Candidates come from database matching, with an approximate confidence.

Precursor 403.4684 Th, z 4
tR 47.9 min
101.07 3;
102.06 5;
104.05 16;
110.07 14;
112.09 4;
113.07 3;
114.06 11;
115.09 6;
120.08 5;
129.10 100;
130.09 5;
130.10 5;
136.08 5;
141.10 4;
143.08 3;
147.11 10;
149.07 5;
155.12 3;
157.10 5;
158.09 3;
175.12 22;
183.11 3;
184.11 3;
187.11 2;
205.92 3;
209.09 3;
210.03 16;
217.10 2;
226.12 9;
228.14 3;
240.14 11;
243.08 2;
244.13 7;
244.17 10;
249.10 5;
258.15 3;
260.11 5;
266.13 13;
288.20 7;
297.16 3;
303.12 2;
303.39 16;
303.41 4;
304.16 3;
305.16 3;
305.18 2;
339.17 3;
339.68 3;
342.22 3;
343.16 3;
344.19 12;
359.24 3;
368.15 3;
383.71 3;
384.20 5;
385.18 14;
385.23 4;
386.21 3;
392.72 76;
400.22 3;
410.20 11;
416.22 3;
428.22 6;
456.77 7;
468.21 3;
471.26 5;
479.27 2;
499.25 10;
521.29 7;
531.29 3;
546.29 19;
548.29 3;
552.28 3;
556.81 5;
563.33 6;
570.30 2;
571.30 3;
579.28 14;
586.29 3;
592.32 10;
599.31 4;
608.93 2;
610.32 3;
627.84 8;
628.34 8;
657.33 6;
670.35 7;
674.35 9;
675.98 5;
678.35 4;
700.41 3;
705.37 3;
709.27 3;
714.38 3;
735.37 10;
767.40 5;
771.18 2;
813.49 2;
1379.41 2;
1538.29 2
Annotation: y1 = 175.12, y4³⁺ = 187.11, y6²⁺ = 344.19, y7²⁺ = 392.72, y8²⁺ = 456.77, y9²⁺ = 521.29, y10²⁺ = 556.81, y11²⁺ = 592.32, y12²⁺ = 627.84, b1 = 114.06, b4 = 428.22, b5 = 499.25, b6 = 570.30, y1-NH3 = 158.09, y5-NH3 = 599.31, y6-NH3 = 670.35, y7-NH3 = 767.40, y7-NH3²⁺ = 384.20, y10-NH3²⁺ = 548.29, b3-H2O = 339.17, b4-H2O = 410.20, b6-H2O = 552.28, a4 = 400.22, a5 = 471.26, int(PAG) = 226.12, int(KAAA) = 342.22, int(AAAE) = 343.16, int(DKAA) = 386.21, int(PAGRPM) = 610.32, imm. E = 102.06, imm. M = 104.05, imm. R-NH3 = 112.09, y12²⁺ 13C = 628.34
Best candidate: (+42.01)-ADKAAAEKPAGRPMR - almost certain
Mods: acetylation on the N-terminus; Monoisotopic mass: 1609.8359 Da; Matched intensity: 39%; Bonds covered: 10 of 14; Organism: Drosophila melanogaster; Precursor neutral mass: 1609.844 Da

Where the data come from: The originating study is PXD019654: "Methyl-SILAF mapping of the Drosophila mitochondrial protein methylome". Sample origin: Drosophila melanogaster. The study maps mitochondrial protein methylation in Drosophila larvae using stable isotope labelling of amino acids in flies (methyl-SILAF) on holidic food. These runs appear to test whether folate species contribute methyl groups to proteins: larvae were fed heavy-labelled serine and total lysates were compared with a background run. The digestion used trypsin. Precursors were fragmented using HCD.